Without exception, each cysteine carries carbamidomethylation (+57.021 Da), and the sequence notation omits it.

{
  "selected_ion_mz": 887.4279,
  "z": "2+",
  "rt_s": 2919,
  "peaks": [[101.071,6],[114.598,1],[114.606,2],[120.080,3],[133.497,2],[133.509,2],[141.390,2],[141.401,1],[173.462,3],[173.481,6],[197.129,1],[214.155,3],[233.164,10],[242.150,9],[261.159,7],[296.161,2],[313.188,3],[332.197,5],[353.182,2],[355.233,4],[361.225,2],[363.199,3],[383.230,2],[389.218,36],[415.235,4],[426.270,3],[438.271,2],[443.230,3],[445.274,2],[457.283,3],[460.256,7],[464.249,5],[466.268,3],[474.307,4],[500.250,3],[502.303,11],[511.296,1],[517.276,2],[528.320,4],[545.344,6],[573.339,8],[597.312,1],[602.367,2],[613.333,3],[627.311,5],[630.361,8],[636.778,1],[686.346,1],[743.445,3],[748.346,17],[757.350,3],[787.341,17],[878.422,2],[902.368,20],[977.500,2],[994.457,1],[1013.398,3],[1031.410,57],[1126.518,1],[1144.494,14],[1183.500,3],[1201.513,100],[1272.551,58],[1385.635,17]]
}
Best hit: FLQLAGIEDCYTTSR, near certain
Formula: C77H120N20O26S; Calculated monoisotopic mass: 1772.8403 Da; Precursor mass error: +0.5 ppm; Intensity explained: 87%; From protein: Small ribosomal subunit protein uS5 (rps2, B6K6X5); Protein positions: 182-196
Fragment annotation:
immonium Q	101.071
immonium F	120.080
internal LQ-CO	214.155
a2	233.164
internal LQ	242.150
b2	261.159
internal QLA	313.188
internal LQL	355.233
a3	361.225
y3	363.199
b3	389.218
internal LQLA	426.270
y4	464.249
a4	474.307
b4	502.303
a5	545.344
b5	573.339
a6	602.367
b6-NH3	613.333
y5	627.311
b6	630.361
y11 2+	636.778
b7	743.445
y13-H2O 2+	748.346
y13 2+	757.350
y6	787.341
prec-H2O 2+	878.422
y7	902.368
y8-H2O	1013.398
y8	1031.410
y9	1144.494
y10-H2O	1183.500
y10	1201.513
y11	1272.551
y12	1385.635

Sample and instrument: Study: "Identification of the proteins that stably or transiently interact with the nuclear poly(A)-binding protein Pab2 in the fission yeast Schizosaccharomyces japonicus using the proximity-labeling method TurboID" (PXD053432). The sample under study is from Schizosaccharomyces japonicus. Conditions of this sample: material: vegetative cells; genotype: Pab2-TurboID fusion; treatment: bait: Pab2-TurboID proximity labeling; extract: streptavidin enrichment of biotinylated proteins. The peptides come from proteins digested with trypsin. Instrument: Orbitrap Fusion (fragmentation by HCD).